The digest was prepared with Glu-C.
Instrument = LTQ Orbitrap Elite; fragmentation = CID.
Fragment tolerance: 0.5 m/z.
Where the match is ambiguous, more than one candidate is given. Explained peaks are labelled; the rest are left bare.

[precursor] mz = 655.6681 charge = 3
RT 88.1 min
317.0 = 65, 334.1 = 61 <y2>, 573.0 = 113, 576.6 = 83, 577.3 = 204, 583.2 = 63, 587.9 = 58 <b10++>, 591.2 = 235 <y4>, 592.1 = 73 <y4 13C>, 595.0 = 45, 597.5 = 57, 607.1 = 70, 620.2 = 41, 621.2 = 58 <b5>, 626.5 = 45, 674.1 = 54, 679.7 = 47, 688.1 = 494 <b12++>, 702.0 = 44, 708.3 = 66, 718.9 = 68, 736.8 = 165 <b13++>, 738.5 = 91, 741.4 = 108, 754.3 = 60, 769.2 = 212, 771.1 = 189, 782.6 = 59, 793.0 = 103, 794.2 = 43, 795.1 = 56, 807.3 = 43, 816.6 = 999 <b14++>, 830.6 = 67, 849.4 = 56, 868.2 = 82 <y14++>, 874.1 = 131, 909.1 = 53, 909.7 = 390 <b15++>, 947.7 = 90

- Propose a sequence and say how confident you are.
  TEYNLKARVVSLPC[Carbamidomethyl]WE [99%]

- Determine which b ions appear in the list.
  b5, b10, b12, b13, b14 and b15.

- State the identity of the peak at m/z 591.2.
  The peak at m/z 591.2 is y4: the last 4 residues (PCWE), charge 1+.

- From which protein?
  Probable transketolase (SPBC2G5.05, Q9URM2), residues 581 to 596.

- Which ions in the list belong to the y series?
  y2, y4 and y14.